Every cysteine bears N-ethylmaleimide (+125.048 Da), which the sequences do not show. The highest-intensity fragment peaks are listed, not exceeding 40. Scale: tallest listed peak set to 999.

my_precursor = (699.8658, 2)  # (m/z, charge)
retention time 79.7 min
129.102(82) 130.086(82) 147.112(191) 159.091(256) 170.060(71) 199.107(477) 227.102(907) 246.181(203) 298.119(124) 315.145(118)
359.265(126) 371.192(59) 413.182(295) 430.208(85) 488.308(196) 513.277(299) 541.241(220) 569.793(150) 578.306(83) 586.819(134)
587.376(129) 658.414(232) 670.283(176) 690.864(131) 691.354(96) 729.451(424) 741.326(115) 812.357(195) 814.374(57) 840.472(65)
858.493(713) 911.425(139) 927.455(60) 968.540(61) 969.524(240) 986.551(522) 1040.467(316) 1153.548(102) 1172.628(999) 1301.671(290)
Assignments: y10 (1172.628) | b2 (227.102) | y8 (858.493) | y9 (986.551) | a2 (199.107) | y7 (729.451) | b9 (1040.467) | b3 (413.182) | y11 (1301.671) | imm(W) (159.091) | y9-NH3 (969.524) | y6 (658.414) | b4 (541.241) | y2 (246.181) | y4 (488.308) | b7 (812.357) | y1 (147.112) | b5 (670.283) | b8 (911.425) | y10++ (586.819) | prec-H2O++ (690.864) | y5 (587.376) | y3 (359.265) | internal-WQ (315.145) | b6 (741.326) | b10 (1153.548) | prec-NH3++ (691.354) | y10-NH3++ (578.306) | y1-H2O (129.102) | y1-NH3 (130.086) | y9-H2O (968.540) | internal-EAAV (371.192)
Candidate: PEWQEAAVEIVK
Estimated confidence: very high, 99%
Modified residues: none
Mass error: -1.5 ppm
Cleavages seen: 11 of 11
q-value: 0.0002
Source protein: leucine--tRNA ligase (FGENESH: predicted gene_12.68, A0A0K3CMW6)
Protein positions: 996-1007
Species: Rhodotorula toruloides
Observed mass: 1397.717 Da
Specificity: one end was not made by the enzyme

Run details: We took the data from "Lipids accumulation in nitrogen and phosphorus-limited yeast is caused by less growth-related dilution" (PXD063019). The study's record names Yarrowia lipolytica and Rhodotorula toruloides. Proteolysis: trypsin. The peptide ions were fragmented by HCD.